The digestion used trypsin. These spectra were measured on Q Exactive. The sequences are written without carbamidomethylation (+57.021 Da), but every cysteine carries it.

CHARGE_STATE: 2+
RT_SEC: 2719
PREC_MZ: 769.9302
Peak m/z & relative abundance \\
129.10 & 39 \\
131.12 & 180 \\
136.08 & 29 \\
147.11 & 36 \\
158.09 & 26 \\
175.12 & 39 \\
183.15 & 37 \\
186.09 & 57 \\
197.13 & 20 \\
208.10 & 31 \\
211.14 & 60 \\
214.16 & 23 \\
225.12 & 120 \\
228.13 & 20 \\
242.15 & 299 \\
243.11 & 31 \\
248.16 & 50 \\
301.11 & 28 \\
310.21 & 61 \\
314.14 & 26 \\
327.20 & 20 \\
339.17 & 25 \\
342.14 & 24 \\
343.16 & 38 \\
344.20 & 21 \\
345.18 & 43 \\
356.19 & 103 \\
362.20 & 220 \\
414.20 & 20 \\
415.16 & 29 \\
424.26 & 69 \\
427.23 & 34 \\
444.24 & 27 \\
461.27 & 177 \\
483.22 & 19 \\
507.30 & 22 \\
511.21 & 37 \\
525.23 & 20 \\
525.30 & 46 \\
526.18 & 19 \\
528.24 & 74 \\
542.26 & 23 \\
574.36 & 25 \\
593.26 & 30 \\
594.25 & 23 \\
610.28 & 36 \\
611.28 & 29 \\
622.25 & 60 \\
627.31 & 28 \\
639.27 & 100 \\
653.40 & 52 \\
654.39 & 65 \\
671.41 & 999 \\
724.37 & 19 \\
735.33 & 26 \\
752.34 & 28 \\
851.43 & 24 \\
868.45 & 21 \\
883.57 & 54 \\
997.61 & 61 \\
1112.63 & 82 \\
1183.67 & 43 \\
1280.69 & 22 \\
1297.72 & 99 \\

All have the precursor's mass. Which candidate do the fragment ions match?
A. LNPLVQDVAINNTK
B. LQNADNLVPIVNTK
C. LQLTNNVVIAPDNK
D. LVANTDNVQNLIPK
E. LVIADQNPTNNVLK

LQNADNLVPIVNTK, labeled B. The b and y ions that match come to 4 for A, 16 for B, 3 for C, 1 for D and 1 for E.

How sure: 0.99
Ion assignments: 147.11 y1, 248.16 y2, 362.20 y3, 461.27 y4, 574.36 y5, 671.41 y6, 883.57 y8, 997.61 y9, 1112.63 y10, 1183.67 y11, 1297.72 y12, 242.15 b2, 356.19 b3, 427.23 b4, 542.26 b5, 868.45 b8, 129.10 y1-H2O, 344.20 y3-H2O, 345.18 y3-NH3, 444.24 y4-NH3, 653.40 y6-H2O, 654.39 y6-NH3, 1280.69 y12-NH3, 225.12 b2-NH3, 339.17 b3-NH3, 525.23 b5-NH3, 639.27 b6-NH3, 851.43 b8-NH3, 214.16 a2, 158.09 internal NA-CO, 183.15 internal PI-CO, 186.09 internal NA, 197.13 internal VP, 211.14 internal PI, 228.13 internal NL, 243.11 internal QN, 301.11 internal NAD, 310.21 internal LVP, 314.14 internal QNA, 327.20 internal NLV, 343.16 internal DNL, 415.16 internal NADN, 424.26 internal NLVP, 525.30 internal PIVNT